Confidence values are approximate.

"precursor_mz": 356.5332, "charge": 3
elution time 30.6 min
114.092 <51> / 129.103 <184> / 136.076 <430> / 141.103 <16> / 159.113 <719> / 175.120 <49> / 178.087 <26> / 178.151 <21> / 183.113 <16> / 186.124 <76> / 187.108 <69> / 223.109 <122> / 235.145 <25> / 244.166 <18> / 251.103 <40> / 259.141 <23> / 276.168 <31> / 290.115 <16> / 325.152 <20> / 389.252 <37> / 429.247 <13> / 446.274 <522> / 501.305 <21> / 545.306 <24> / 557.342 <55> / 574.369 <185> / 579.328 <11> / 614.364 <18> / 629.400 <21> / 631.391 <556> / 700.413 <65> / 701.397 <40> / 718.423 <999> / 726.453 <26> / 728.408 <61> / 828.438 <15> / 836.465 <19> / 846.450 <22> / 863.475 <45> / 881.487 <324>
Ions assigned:
y1 +R: 175.120
y2 +T: 276.168
y3 +L: 389.252
y4 +G: 446.274
y5 +K: 574.369
y6 +G: 631.391
y7 +S: 718.423
y8 +Y: 881.487
b2 +SV: 187.108
y2-NH3: 259.141
y3-H2O++: 186.124
y4-NH3: 429.247
y5-NH3: 557.342
y6-NH3: 614.364
y7-H2O: 700.413
y7-NH3: 701.397
y8-H2O: 863.475
a2: 159.113
int. YS-CO: 223.109
int. YS: 251.103
imm. Y: 136.076
Hits:
1) SVYSGKGLTR (prob. 0.99)
Elemental formula: C46H78N14O15; Calculated mass: 1066.5771 Da; Precursor error: +0.6 ppm; Matched intensity: 88%; Protein's organism: Homo sapiens; Measured neutral mass: 1066.578 Da; Order not fixed by the main ion series: S1-V2

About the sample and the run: Sample species: Homo sapiens. Immunopeptidomics of the human ECN90 beta-cell line, resting or exposed to interferon-alpha, to see how the cytokine changes the HLA class I peptide repertoire. Only interferon-alpha-treated runs are present in this subset, with biological replicates split into odd and even HPLC fractions. HLA-I immunoprecipitation with W6/32 antibody, peptides eluted in 10% acetic acid, fractionated by RP-HPLC (odd/even pools), analysed on Ultimate 3000 RSLCnano with Fusion Lumos, C18 column, DDA, label-free. Digestion enzyme: none used.